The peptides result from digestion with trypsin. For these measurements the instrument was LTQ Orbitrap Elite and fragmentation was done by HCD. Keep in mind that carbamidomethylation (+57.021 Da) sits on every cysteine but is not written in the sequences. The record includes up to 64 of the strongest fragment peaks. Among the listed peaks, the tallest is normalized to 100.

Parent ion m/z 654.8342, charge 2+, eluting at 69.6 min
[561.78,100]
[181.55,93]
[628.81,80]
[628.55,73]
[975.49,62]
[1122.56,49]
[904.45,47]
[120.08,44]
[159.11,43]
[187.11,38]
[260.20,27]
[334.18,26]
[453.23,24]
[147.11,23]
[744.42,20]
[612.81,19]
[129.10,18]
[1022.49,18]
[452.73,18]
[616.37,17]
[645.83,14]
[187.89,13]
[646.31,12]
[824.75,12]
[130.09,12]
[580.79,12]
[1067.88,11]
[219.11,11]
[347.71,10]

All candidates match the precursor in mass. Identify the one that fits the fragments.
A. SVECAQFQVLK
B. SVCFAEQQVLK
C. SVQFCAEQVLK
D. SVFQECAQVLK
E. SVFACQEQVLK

E, that is, SVFACQEQVLK. b and y ions matched: 5 for A, 6 for B, 6 for C, 7 for D and 11 for E.

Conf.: confident
Peaks accounted for:
147.11: y1
260.20: y2
616.37: y5
744.42: y6
904.45: y7
452.73: y7^2
975.49: y8
1122.56: y9
561.78: y9^2
187.11: b2
334.18: b3
129.10: y1-H2O
130.09: y1-NH3
159.11: a2
645.83: prec-H2O^2
646.31: prec-NH3^2
219.11: internal FA
120.08: immonium F